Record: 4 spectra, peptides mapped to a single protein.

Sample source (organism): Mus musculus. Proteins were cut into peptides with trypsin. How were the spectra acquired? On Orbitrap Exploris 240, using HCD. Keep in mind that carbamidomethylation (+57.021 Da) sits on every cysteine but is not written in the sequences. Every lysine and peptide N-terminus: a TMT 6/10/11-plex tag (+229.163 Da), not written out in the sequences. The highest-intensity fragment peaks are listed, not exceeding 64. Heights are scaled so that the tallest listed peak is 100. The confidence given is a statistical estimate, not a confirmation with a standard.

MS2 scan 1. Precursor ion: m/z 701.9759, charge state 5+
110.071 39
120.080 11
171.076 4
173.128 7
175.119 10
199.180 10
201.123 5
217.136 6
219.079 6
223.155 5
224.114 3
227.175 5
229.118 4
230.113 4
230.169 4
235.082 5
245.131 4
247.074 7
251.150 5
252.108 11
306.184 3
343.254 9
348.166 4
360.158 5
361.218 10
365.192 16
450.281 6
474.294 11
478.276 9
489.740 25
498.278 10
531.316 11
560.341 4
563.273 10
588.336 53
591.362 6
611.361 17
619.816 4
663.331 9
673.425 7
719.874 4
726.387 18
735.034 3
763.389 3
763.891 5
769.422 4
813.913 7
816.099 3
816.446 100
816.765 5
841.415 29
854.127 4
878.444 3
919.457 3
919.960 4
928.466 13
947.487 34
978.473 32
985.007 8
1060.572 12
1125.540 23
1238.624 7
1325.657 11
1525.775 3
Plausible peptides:
#1 LMGGLDMLILNHITQTSLSLFHDDIHSVR, 99%
Fragment matches:
175.119	y1
361.218	y3
498.278	y4
611.361	y5
306.184	y5 2+
726.387	y6
841.415	y7
978.473	y8
489.740	y8 2+
1125.540	y9
563.273	y9 2+
1238.624	y10
619.816	y10 2+
1325.657	y11
663.331	y11 2+
719.874	y12 2+
1525.775	y13
763.389	y13 2+
813.913	y14 2+
928.466	y16 2+
985.007	y17 2+
816.099	y21 3+
343.254	b1
474.294	b2
531.316	b3
588.336	b4
816.446	b6
947.487	b7
1060.572	b8
769.422	b12 2+
919.457	y16-H2O 2+
919.960	y16-NH3 2+
560.341	a4
173.128	int(SL-CO)
199.180	int(LI-CO)
201.123	int(SL)
217.136	int(ML-CO)
219.079	int(DM-CO)
223.155	int(HI-CO)
224.114	int(NH-CO)
227.175	int(LI)
229.118	int(LD)
230.113	int(TQ)
245.131	int(ML)
247.074	int(DM)
251.150	int(HI)
252.108	int(NH)
360.158	int(LDM)
365.192	int(LNH)
478.276	int(ILNH)
110.071	Imm-H
120.080	Imm-F
230.169	whole tag
763.891	y13 2+ iso1

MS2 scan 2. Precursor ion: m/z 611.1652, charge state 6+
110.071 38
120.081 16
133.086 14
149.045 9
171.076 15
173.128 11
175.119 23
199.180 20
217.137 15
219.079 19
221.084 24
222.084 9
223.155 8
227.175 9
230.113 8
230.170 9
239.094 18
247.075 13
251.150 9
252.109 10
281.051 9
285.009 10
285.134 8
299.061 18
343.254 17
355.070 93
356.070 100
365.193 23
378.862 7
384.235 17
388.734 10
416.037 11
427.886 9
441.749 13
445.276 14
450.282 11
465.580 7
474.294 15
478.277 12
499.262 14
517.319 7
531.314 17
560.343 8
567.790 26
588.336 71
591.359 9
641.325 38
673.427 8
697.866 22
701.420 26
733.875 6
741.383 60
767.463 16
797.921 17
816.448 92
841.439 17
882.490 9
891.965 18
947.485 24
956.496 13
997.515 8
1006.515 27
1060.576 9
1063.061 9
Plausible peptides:
#1 LMGGLDMLILNHITQTSLSLFHDDIHSVRR, 99%
Fragment matches:
175.119	y1
517.319	y4
767.463	y6
384.235	y6 2+
882.490	y7
441.749	y7 2+
997.515	y8
499.262	y8 2+
567.790	y9 2+
378.862	y9 3+
641.325	y10 2+
427.886	y10 3+
697.866	y11 2+
465.580	y11 3+
741.383	y12 2+
797.921	y13 2+
841.439	y14 2+
891.965	y15 2+
1006.515	y17 2+
1063.061	y18 2+
343.254	b1
474.294	b2
531.314	b3
588.336	b4
701.420	b5
816.448	b6
947.485	b7
1060.576	b8
560.343	a4
673.427	a5
199.180	int(LI-CO)
219.079	int(DM-CO)
223.155	int(HI-CO)
227.175	int(LI)
230.113	int(TQ)
247.075	int(DM)
251.150	int(HI)
252.109	int(NH)
285.134	int(FH)
365.193	int(LNH)
478.277	int(ILNH)
110.071	Imm-H
120.081	Imm-F
230.170	whole tag

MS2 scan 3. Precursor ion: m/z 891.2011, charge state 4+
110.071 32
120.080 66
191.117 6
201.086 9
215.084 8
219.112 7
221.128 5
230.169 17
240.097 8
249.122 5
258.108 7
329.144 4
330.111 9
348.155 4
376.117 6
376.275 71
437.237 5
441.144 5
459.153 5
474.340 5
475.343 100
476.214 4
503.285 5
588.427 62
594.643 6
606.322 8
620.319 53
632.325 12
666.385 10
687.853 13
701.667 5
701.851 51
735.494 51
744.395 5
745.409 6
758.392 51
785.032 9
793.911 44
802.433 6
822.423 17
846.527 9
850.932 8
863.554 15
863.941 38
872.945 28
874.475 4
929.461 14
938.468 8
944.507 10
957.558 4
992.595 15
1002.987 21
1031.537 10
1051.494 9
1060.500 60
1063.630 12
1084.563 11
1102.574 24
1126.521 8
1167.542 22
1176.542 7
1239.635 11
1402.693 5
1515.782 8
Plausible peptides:
#1 CLELGAASAHYIAGTMEDMTFAEQFIVK, 99%
Fragment matches:
376.275	y1
475.343	y2
588.427	y3
735.494	y4
863.554	y5
992.595	y6
1063.630	y7
503.285	b2
632.325	b3
745.409	b4
802.433	b5
944.507	b7
1031.537	b8
1102.574	b9
1239.635	b10
620.319	b10 2+
1402.693	b11
701.851	b11 2+
1515.782	b12
758.392	b12 2+
793.911	b13 2+
822.423	b14 2+
872.945	b15 2+
938.468	b16 2+
1002.987	b17 2+
1060.500	b18 2+
1176.542	b20 2+
846.527	y5-NH3
1084.563	b9-H2O
863.941	b15-H2O 2+
929.461	b16-H2O 2+
1051.494	b18-H2O 2+
1167.542	b20-H2O 2+
191.117	int(FA-CO)
201.086	int(AE)
219.112	int(FA)
221.128	int(TF-CO)
240.097	int(EQ-H2O)
249.122	int(TF)
258.108	int(EQ)
329.144	int(AEQ)
348.155	int(FAE)
376.117	int(MED)
476.214	int(FAEQ)
110.071	Imm-H
120.080	Imm-F
230.169	whole tag

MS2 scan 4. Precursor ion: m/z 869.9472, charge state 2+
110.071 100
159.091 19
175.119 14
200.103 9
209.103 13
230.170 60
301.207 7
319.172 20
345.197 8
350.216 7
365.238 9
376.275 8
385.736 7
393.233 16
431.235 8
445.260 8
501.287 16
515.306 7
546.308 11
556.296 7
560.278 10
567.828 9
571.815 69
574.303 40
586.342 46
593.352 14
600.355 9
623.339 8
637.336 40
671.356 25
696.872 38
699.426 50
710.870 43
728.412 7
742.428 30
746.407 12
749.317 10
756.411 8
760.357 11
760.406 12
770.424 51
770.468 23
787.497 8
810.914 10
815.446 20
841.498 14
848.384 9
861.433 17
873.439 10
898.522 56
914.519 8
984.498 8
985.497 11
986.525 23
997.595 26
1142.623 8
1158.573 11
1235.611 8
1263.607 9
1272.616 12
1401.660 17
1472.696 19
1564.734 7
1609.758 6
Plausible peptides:
#1 YYNKDMFVSN, 95%
Fragment matches:
393.233	b1
556.296	b2
1142.623	b5
571.815	b5 2+
637.336	b6 2+
710.870	b7 2+
760.406	b8 2+
365.238	a1
861.433	parent-NH3 2+
230.170	whole tag

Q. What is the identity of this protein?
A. 11-beta-hydroxysteroid dehydrogenase 1 (Hsd11b1, P50172).

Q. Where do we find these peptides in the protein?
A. CLELGAASAHYIAGTMEDMTFAEQFIVK (78-105), LMGGLDMLILNHITQTSLSLFHDDIHSVR (109-137), LMGGLDMLILNHITQTSLSLFHDDIHSVRR (109-138), YYNKDMFVSN (283-292).

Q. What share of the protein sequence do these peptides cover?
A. 68 of 292 amino acid residues (23%).